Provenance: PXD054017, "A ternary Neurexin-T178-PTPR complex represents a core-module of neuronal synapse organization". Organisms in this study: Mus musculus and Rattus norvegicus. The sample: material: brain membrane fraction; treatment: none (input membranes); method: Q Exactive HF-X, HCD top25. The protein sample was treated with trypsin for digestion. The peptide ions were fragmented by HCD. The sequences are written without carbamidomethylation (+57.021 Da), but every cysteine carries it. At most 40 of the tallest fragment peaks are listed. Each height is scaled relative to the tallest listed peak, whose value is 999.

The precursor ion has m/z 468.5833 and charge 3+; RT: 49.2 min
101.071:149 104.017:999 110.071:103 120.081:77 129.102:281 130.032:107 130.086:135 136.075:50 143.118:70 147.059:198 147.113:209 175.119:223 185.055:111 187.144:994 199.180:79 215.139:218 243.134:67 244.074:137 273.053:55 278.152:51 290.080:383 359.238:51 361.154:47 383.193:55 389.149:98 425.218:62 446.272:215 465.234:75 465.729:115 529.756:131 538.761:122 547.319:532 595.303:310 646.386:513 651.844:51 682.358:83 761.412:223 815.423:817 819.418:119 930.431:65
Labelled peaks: Imm-Q = 101.071 | Imm-H = 110.071 | Imm-F = 120.081 | y1-H2O = 129.102 | y1-NH3 = 130.086 | y1 = 147.113 | a2 = 187.144 | b2 = 215.139 | y2 = 278.152 | y3 = 425.218 | y7-H2O++ = 465.234 | y7-NH3++ = 465.729 | y8-H2O++ = 529.756 | y8++ = 538.761 | y9++ = 595.303 | y10++ = 651.844 | y5 = 682.358 | y6 = 819.418
Possible sequences: {"TLIEQHKEFMK": "99%"}
Molecular formula: C63H102N16O18S; Calculated monoisotopic mass: 1402.7279 Da; Precursor error: +0.1 ppm; Bonds covered: 8 of 10; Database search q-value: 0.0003; Measured neutral mass: 1402.728 Da; Stretches of unproven order: E4-Q5, K7-E8